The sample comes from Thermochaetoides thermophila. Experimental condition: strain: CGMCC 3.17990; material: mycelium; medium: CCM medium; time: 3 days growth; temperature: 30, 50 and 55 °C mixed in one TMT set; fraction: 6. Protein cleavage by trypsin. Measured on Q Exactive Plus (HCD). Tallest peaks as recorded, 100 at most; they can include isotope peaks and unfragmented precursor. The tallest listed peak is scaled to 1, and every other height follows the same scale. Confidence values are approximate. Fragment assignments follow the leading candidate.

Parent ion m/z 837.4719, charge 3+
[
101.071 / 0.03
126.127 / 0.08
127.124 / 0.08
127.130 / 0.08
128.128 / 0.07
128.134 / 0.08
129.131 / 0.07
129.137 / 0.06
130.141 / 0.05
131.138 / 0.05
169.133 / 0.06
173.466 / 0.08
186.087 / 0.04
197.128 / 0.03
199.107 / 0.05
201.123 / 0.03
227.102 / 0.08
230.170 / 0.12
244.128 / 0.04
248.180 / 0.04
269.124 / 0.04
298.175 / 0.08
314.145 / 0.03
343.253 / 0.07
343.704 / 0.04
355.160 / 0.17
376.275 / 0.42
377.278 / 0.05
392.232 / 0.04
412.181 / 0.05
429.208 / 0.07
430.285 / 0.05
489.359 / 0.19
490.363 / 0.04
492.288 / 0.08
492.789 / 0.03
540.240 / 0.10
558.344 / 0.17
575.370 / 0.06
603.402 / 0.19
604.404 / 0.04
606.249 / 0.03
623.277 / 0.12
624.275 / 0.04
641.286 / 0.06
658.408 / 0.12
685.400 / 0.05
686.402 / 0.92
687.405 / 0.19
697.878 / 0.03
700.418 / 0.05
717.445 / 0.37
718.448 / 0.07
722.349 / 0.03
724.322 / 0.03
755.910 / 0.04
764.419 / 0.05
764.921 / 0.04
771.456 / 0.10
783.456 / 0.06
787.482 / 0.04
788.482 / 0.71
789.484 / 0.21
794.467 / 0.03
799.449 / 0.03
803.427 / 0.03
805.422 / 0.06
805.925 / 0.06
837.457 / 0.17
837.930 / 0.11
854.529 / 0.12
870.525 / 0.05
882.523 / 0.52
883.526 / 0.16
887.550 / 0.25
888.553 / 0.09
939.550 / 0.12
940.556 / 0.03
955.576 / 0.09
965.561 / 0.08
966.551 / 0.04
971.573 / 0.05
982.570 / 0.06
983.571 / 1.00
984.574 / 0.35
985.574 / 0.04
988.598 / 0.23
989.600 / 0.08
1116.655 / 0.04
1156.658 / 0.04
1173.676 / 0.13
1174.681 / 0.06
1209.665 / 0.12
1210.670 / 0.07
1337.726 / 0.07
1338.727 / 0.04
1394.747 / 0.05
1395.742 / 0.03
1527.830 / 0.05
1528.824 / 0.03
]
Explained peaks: 376.275 -> y1, 489.359 -> y2, 603.402 -> y3, 717.445 -> y4, 788.482 -> y5, 887.550 -> y6, 988.598 -> y7, 1116.655 -> y8, 1173.676 -> y9, 1527.830 -> y12, 764.419 -> y12^2+, 343.253 -> b1, 430.285 -> b2, 558.344 -> b3, 686.402 -> b4, 783.456 -> b5, 882.523 -> b6, 983.571 -> b7, 1209.665 -> b9, 1337.726 -> b10, 1394.747 -> b11, 700.418 -> y4-NH3, 771.456 -> y5-NH3, 870.525 -> y6-NH3, 971.573 -> y7-NH3, 1156.658 -> y9-NH3, 755.910 -> y12-NH3^2+, 965.561 -> b7-H2O, 966.551 -> b7-NH3, 658.408 -> a4, 854.529 -> a6, 955.576 -> a7, 169.133 -> internal PV-CO, 186.087 -> internal QG, 197.128 -> internal PV, 199.107 -> internal TP, 201.123 -> internal VT, 227.102 -> internal PE, 298.175 -> internal PVT, 314.145 -> internal QGQ, 355.160 -> internal PEQ, 412.181 -> internal PEQG, 540.240 -> internal PEQGQ, 641.286 -> internal PEQGQT, 101.071 -> imm Q, 230.170 -> whole tag, 126.127 -> reporter ion, 127.124 -> reporter ion, 127.130 -> reporter ion, 128.128 -> reporter ion, 128.134 -> reporter ion, 129.131 -> reporter ion, 129.137 -> reporter ion, 130.141 -> reporter ion, 131.138 -> reporter ion, 377.278 -> y1 isotope, 490.363 -> y2 isotope, 604.404 -> y3 isotope, 687.405 -> b4 isotope, 718.448 -> y4 isotope, 764.921 -> y12^2+ isotope, 789.484 -> y5 isotope, 883.526 -> b6 isotope, 888.553 -> y6 isotope, 984.574 -> b7 isotope, 985.574 -> b7 2nd isotope, 989.600 -> y7 isotope, 1174.681 -> y9 isotope, 1210.670 -> b9 isotope, 1338.727 -> b10 isotope, 1395.742 -> b11 isotope, 1528.824 -> y12 isotope
Best candidate: (tmt)-ISQQPVTPEQGQTVANNIK(tmt)
P(correct): 99%
Calculated mass: 2509.3906 Da | Mass error: +1.3 ppm | Matched intensity: 86% | Backbone bonds with an ion: 17 of 18 | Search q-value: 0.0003 | Source protein: GTP-binding protein rho1-like protein (CTHT_0013650, G0S1H8) | Neutral mass: 2509.394 Da | Order taken from the database: P8-E9